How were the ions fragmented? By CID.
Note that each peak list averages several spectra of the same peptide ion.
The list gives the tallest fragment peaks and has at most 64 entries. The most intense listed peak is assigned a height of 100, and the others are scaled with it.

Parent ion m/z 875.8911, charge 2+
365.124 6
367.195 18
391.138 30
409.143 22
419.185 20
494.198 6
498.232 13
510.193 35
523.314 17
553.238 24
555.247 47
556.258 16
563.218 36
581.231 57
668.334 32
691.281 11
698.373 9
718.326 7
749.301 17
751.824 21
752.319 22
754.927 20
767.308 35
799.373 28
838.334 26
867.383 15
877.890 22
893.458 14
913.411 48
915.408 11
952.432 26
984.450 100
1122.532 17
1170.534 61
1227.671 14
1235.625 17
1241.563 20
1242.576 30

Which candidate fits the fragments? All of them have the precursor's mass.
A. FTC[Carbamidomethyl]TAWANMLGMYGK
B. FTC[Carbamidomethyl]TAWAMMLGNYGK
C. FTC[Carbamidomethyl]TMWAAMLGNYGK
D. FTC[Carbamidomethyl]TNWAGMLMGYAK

A.

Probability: 99%
Interpreted peaks: 367.195 y_3, 498.232 y_4, 555.247 y_5, 668.334 y_6, 799.373 y_7, 913.411 y_8, 984.450 y_9, 1170.534 y_10, 1241.563 y_11, 751.824 y_13++, 409.143 b_3, 510.193 b_4, 581.231 b_5, 767.308 b_6, 838.334 b_7, 391.138 b_3-H2O, 563.218 b_5-H2O, 749.301 b_6-H2O, 553.238 a_5, 556.258 y_5 M+1, 752.319 y_13++ M+1, 1242.576 y_11 M+1